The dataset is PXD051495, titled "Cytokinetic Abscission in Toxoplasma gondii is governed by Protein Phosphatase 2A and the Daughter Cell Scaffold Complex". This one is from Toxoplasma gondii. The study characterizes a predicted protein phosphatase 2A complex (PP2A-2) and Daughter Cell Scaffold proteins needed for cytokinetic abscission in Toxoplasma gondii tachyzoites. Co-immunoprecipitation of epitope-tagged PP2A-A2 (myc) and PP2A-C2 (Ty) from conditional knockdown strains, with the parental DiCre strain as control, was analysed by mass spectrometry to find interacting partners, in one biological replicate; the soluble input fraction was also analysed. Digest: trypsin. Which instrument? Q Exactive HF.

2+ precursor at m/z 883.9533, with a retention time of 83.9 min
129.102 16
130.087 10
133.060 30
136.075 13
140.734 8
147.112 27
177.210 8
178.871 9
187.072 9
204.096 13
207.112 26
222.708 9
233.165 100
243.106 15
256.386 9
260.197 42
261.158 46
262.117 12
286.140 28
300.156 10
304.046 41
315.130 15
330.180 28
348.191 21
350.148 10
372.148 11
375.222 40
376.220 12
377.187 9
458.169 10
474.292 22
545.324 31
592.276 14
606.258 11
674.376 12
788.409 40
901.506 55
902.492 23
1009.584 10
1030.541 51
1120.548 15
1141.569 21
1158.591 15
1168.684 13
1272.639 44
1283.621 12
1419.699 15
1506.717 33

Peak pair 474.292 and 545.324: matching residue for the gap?
Gap 71.032: alanine (A), residue mass 71.037.

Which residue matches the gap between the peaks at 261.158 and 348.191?
They sit 87.033 apart, and that matches serine (S) (residue mass 87.032).

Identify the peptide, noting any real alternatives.
FLSFNQELNEAVDLK (prob. 99%)

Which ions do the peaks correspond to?
y1 147.112
y2 260.197
y3 375.222
y4 474.292
y5 545.324
y6 674.376
y7 788.409
y8 901.506
y9 1030.541
y10 1158.591
y11 1272.639
y12 1419.699
y13 1506.717
b2 261.158
b3 348.191
y1-H2O 129.102
y1-NH3 130.087
y10-NH3 1141.569
b3-H2O 330.180
b5-NH3 592.276
a2 233.165
internal NQ 243.106
internal FN 262.117
internal AVD 286.140
internal EAV 300.156
internal NEA 315.130
internal NQE 372.148

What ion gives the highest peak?
Identity of m/z 233.165: a2 - the first 2 residues (FL), charge 1+, minus CO.

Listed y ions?
y1, y2, y3, y4, y5, y6, y7, y8, y9, y10, y11, y12 and y13.

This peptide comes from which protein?
Putative eukaryotic initiation factor-4E (TGRH88_043180, A0A7J6K1B8), residues 5 to 19.